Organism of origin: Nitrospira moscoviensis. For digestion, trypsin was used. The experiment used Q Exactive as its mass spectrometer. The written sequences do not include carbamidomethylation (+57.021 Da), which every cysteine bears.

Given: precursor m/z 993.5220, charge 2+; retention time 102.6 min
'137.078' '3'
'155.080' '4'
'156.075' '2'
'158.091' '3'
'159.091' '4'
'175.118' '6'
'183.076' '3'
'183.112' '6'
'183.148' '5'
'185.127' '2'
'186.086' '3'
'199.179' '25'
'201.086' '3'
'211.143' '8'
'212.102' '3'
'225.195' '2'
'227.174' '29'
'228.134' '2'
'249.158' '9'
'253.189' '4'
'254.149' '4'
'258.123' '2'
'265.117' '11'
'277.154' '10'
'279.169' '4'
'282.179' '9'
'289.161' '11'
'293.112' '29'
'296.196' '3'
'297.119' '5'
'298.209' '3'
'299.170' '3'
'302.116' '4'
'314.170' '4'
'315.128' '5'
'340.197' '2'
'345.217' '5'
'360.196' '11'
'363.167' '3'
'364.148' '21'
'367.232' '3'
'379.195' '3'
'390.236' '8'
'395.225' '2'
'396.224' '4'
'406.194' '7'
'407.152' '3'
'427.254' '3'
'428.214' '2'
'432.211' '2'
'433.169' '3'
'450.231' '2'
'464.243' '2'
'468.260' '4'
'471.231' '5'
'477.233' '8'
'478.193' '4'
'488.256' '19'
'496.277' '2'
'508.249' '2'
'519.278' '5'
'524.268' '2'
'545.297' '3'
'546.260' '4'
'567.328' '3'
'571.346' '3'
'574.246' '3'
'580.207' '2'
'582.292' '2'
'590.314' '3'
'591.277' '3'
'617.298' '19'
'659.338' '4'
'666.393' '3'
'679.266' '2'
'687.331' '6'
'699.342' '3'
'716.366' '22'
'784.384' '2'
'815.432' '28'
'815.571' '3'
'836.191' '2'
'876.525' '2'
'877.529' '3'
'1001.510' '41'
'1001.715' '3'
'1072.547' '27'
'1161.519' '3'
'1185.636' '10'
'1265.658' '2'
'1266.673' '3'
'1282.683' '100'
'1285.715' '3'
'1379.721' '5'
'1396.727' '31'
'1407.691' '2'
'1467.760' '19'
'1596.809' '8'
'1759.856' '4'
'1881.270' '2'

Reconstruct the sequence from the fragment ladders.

The precursor m/z of 993.5220 at charge 2+ translates to a neutral mass of 1985.029 Da.

In the y series, reading runs from the C-terminus and begins at water plus a proton (19.018):
y1 175.118: +156.100 = R
y(n) 289.161: +114.043 = perhaps N, or G + G
y(n) 360.196: +71.035 = A
y(n) 488.256: +128.060 = Q
y(n) 617.298: +129.042 = E
y(n) 716.366: +99.068 = V
y(n) 815.432: +99.066 = V
y(n) 1001.510: +186.078 = W
y(n) 1072.547: +71.037 = A
y(n) 1185.636: +113.089 = L/I
y(n) 1282.683: +97.047 = P
y(n) 1396.727: +114.044 = N
y(n) 1467.760: +71.033 = A
y(n) 1596.809: +129.049 = E
y(n) 1759.856: +163.047 = Y
Step from the last y ion to MH+: 226.18 = perhaps L/I + L/I

For the b series, read from the N-terminus and start from a proton (1.007):
b2 227.174: +226.167 = perhaps L/I + L/I
b3 390.236: +163.062 = Y
b4 519.278: +129.042 = E
b5 590.314: +71.036 = A

Result: <226.167>YEANPLAWVVEQA<114.043>R, incomplete where a mass is shown. Leu and Ile weigh the same, so both are written L.

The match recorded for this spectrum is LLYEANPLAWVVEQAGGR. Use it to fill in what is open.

LL accounts for the 226.167 gap (calc. 226.168).
GG accounts for the 114.043 gap (calc. 114.043).
Total: 1985.037 Da calculated, 1985.029 Da from the precursor.

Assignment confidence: 99%
Peak assignments:
m/z 158.091: y1-NH3
m/z 159.091: imm. W
m/z 175.118: y1
m/z 183.076: EA-H2O internal
m/z 183.148: PL-CO internal
m/z 185.127: LA internal
m/z 186.086: AN internal
m/z 199.179: a2
m/z 201.086: EA internal
m/z 211.143: PL internal
m/z 212.102: NP internal
m/z 227.174: b2
m/z 249.158: LY-CO internal
m/z 258.123: AW internal
m/z 265.117: YE-CO internal
m/z 277.154: LY internal
m/z 282.179: PLA internal
m/z 289.161: y3
m/z 293.112: YE internal
m/z 297.119: EAN-H2O internal
m/z 315.128: EAN internal
m/z 360.196: y4
m/z 364.148: YEA internal
m/z 390.236: b3
m/z 396.224: ANPL internal
m/z 406.194: LYE internal
m/z 428.214: VEQA internal
m/z 468.260: PLAW internal
m/z 471.231: y5-NH3
m/z 477.233: LYEA internal
m/z 478.193: YEAN internal
m/z 488.256: y5
m/z 519.278: b4
m/z 567.328: PLAWV internal
m/z 590.314: b5
m/z 617.298: y6
m/z 666.393: PLAWVV internal
m/z 687.331: b6-NH3
m/z 699.342: y7-NH3
m/z 716.366: y7
m/z 784.384: b7-NH3
m/z 815.432: y8
m/z 1001.510: y9
m/z 1072.547: y10
m/z 1185.636: y11
m/z 1265.658: y12-NH3
m/z 1266.673: y12-NH3 13C
m/z 1282.683: y12
m/z 1396.727: y13
m/z 1467.760: y14
m/z 1596.809: y15
m/z 1759.856: y16